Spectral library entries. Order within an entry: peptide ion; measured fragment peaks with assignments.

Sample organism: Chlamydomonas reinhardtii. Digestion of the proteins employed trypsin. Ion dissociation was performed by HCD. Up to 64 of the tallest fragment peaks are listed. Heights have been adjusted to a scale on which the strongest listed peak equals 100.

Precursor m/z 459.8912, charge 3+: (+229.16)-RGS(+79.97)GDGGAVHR
110.07 80 <imm. H>; 112.09 6 <imm. R-NH3>; 115.09 5; 116.07 5; 149.04 12; 156.59 6 <y2++>;
158.09 11 <y1-NH3>; 167.05 35; 168.05 9; 175.12 78 <y1>; 193.64 9 <b1++>; 206.13 6 <y3++>;
208.15 17; 222.15 10 <b2++>; 225.04 33; 226.04 20; 231.15 6; 239.09 31;
240.09 24; 251.67 5; 252.14 11; 256.66 30 <b3-H3PO4++>; 262.66 6; 270.15 5 <y5++>;
276.66 7; 285.17 6 <b4-H3PO4++>; 293.68 6; 295.15 11 <y2-NH3>; 298.67 6 <y6++>; 299.06 19;
300.06 23; 306.69 13; 312.18 19 <y2>; 315.70 7; 342.68 38 <b5-H3PO4++>; 351.69 25;
391.67 7 <b5++>; 399.70 8 <b7-H3PO4++>; 407.22 8; 411.24 16 <y3>; 413.22 5; 421.23 27;
427.23 100 <p-H3PO4+++>; 433.23 61; 435.22 20 <b8-H3PO4++>; 444.23 7; 448.69 7 <b7++>; 470.76 8;
482.28 8 <y4>; 484.21 7 <b8++>; 484.76 15 <b9-H3PO4++>; 493.76 7; 495.29 5; 539.30 11 <y5>;
552.31 10; 561.78 9; 579.30 5 <y6-NH3>; 596.32 49 <y6>; 768.37 7 <y8>; 781.37 5;
841.45 6; 869.44 16 <b8-H3PO4>; 940.51 15; 968.51 10 <b9-H3PO4>
ID confidence: high, 99%

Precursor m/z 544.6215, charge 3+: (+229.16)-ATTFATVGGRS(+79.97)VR
110.07 9; 112.09 13 <imm. R-NH3>; 115.09 10; 120.08 34 <imm. F>; 158.09 14 <y1-NH3>; 173.13 5;
173.15 4; 175.12 64 <y1>; 186.15 4; 188.16 10; 198.13 4; 230.17 85 <intact tag>;
232.14 5; 246.15 4; 248.18 13; 273.21 15 <a1>; 274.19 19 <y2>; 301.21 21 <b1>;
329.24 9; 356.71 8 <y7-H3PO4++>; 376.27 42; 394.74 9; 402.25 16 <b2>; 430.25 18;
442.32 5; 473.79 8; 475.34 10; 485.29 8 <b3-H2O>; 489.36 4; 495.76 16;
495.80 100; 497.28 10; 503.30 34 <b3>; 511.96 38 <p-H3PO4+++>; 512.29 45 <p-H3PO4+++ isotope>; 517.96 8;
518.30 18; 536.33 4; 546.38 12; 567.32 4; 596.32 25; 613.35 8 <y6-H3PO4>;
614.37 24; 622.38 5 <a4>; 650.37 36 <b4>; 652.38 4; 659.46 10; 662.36 4;
666.38 5; 688.87 9; 689.37 15; 695.39 10; 713.44 14; 721.40 22 <b5>;
745.44 4; 788.50 8; 796.44 5; 804.44 4 <b6-H2O>; 822.45 10 <b6>; 833.46 10;
859.54 7; 867.47 4; 930.58 15; 931.58 31
ID confidence: high, 99%